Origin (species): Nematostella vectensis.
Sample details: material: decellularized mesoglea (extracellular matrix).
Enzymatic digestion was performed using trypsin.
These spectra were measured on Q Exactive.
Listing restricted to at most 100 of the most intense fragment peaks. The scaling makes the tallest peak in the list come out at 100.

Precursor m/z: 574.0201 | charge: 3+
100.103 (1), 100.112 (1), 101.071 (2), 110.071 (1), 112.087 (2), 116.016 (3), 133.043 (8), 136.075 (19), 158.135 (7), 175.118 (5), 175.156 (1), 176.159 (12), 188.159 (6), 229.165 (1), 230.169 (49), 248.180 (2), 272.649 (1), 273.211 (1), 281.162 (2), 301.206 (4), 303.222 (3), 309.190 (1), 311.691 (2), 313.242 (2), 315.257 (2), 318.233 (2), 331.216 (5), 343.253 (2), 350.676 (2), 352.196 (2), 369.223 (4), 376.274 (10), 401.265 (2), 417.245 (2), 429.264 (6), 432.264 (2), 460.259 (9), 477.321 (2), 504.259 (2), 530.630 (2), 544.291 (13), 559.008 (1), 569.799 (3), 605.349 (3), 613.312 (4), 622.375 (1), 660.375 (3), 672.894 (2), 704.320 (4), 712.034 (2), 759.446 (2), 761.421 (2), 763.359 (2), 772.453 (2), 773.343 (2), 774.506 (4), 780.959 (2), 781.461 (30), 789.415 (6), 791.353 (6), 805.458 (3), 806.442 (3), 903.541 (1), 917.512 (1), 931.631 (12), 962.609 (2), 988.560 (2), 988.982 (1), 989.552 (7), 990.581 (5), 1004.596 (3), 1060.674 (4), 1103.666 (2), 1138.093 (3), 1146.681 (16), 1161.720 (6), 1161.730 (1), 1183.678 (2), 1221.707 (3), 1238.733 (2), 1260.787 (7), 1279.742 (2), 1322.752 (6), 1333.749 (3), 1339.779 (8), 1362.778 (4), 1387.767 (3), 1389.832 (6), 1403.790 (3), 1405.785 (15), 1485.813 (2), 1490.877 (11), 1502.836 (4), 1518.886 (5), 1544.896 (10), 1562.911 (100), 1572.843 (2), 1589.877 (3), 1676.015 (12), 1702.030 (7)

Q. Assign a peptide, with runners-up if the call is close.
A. [TMT6plex]-TEVTEK[TMT6plex]PTK[TMT6plex]
Chance of being right: 0.99

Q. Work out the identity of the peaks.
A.
- 230.169: tag ion
- 1146.681: b6+
- 931.631: y4+
- 376.274: y1+
- 460.259: b2+
- 1260.787: y7+
- 1389.832: y8+
- 789.415: b5+
- 1161.720: y6+
- 331.216: b1+
- 1060.674: y5+
- 660.375: b4+
- 303.222: a1+
- 432.264: a2+
- 477.321: y2+
- 672.894: b8++
- 761.421: a5+

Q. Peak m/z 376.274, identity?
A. Ion y1+ is the peak at m/z 376.274: the last residue (K), charge 1+.

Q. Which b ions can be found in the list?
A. b1, b2, b4, b5, b6 and b8.